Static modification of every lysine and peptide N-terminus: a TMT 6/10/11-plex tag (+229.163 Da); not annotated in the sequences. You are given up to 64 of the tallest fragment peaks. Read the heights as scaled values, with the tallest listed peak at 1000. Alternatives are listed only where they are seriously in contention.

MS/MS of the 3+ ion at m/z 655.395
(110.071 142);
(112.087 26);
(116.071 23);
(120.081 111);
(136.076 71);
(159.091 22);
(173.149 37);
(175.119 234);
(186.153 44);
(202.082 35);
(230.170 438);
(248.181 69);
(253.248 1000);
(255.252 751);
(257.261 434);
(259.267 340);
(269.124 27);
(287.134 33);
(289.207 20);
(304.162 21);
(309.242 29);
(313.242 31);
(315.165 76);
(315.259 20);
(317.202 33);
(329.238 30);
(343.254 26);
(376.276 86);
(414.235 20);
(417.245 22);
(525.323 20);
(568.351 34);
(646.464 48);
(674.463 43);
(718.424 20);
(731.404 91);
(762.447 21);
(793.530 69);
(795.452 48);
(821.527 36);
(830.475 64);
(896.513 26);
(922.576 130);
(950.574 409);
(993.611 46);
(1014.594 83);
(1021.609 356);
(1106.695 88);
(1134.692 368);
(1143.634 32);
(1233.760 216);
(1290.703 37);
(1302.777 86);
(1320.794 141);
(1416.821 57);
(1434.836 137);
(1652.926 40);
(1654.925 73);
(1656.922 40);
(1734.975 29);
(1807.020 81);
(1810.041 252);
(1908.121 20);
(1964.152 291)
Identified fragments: 112.09 (imm R-NH3), 120.08 (imm F), 175.12 (y1), 230.17 (cleaved tag), 287.13 (y2-NH3), 289.21 (a1), 304.16 (y2), 315.17 (int. SNL), 317.20 (b1), 414.24 (int. LVSN), 417.25 (y3), 646.46 (a2), 674.46 (b2), 731.40 (y6), 793.53 (a3), 821.53 (b3), 830.48 (y7), 922.58 (a4), 950.57 (b4), 993.61 (a5), 1014.59 (y9), 1021.61 (b5), 1106.70 (a6), 1134.69 (b6), 1143.63 (y10), 1233.76 (b7), 1290.70 (y11), 1302.78 (b8-H2O), 1320.79 (b8), 1416.82 (b9-H2O), 1434.84 (b9), 1964.15 (p)
What it could be:
* SKFEALVSNLIER, 99%
Mods: only the fixed ones
Molecular formula: C83[13C]8H152N20[15N]2O25
Intensity explained: 50%
Bonds covered: 12 of 12
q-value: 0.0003
Source protein: Heat shock 70 kDa protein, mitochondrial (KIW84_072678, A0A9D4VP44)
Protein positions: 347-359
Taxon: Pisum sativum
Measured neutral mass: 1963.163 Da
Stretches of unproven order: none

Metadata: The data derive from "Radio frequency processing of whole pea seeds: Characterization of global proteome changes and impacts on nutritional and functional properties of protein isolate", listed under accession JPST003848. Origin (species): Lathyrus oleraceus subsp. oleraceus. Digest: trypsin. Mass spectrometer used: Q Exactive.